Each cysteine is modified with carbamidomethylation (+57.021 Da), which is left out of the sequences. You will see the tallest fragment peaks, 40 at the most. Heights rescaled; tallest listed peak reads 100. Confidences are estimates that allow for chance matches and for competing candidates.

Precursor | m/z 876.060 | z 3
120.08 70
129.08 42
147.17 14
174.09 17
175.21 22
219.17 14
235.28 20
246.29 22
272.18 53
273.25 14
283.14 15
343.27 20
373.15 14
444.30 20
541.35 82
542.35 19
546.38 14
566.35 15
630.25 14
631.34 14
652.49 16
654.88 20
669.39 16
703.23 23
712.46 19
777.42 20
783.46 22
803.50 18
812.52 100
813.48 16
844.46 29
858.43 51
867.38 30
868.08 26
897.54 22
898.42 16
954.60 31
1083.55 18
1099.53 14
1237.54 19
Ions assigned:
120.08	imm(F)
175.21	y1
235.28	b4^2
272.18	y2
343.27	y3
444.30	y4
541.35	y5
542.35	y5+i
546.38	b9^2
652.49	y6-NH3
669.39	y6
712.46	b6
783.46	y7
897.54	y8
898.42	y8+i
954.60	y9
1083.55	y10
Ranking:
1. QPQDKDTMFAFSM[Oxidation]EGNNQPTAPR (confidence 75%)
2. QPQDKDTM[Oxidation]FAFSMEGNNQPTAPR (confidence 20%)
The site of the modification is ambiguous.

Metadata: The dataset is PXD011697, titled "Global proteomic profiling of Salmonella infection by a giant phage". The sample under study is from Salmonella phage SPN3US. Conditions of this sample: material: cells; medium: M9CA medium with glucose. The protease here was trypsin. Which instrument? Orbitrap Fusion Lumos. Fragments were measured at unit resolution, so match them within 0.5 m/z.